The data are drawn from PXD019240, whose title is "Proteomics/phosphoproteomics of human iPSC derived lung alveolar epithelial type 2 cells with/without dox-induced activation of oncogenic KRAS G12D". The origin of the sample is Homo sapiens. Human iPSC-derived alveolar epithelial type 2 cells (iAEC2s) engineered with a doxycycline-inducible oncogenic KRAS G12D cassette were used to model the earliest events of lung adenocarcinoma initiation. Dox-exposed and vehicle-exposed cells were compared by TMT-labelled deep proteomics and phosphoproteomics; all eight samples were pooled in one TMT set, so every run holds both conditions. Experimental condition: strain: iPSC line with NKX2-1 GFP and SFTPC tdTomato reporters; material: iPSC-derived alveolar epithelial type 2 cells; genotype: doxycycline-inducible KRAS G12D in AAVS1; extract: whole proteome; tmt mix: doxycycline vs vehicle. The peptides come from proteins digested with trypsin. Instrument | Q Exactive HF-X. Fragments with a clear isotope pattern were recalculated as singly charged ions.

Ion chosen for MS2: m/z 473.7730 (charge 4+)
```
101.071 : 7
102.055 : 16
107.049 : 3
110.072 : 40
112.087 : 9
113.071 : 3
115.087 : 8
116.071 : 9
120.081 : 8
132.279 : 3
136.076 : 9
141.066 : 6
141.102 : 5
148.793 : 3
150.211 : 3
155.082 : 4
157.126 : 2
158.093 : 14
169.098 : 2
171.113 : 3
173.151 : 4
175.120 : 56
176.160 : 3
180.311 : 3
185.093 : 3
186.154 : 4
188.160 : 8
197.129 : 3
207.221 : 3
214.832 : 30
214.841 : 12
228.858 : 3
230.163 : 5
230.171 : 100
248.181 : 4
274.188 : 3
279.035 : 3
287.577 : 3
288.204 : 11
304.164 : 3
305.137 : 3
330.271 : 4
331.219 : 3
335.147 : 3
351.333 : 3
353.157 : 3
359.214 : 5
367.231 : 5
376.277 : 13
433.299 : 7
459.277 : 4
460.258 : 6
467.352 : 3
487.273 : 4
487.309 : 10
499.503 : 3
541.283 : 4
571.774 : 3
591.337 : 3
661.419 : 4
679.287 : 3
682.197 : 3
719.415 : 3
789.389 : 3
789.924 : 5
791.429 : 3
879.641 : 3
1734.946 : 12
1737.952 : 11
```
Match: (+229.16)-EQEK(+229.16)EEK(+229.16)ER (0.99)
Mods: a TMT 6/10/11-plex tag on the N-terminus, a TMT 6/10/11-plex tag on K4 and a TMT 6/10/11-plex tag on K7
Molecular formula: C72[13C]12H141N18[15N]3O27
Theoretical neutral mass: 1891.0619 Da
Precursor mass error: +0.5 ppm
Share of listed intensity explained: 41%
Source protein: Hepatoma-derived growth factor-related protein 2 (HDGFL2, Q7Z4V5)
Residues: 344-352
Organism: Homo sapiens
Labelled peaks: 101.07 = imm. Q | 102.06 = imm. E | 112.09 = imm. R-NH3 | 158.09 = y1-NH3 | 175.12 = y1 | 230.17 = intact tag | 304.16 = y2 | 359.21 = b1 | 459.28 = a2 | 460.26 = y5++ | 487.27 = b2 | 661.42 = y3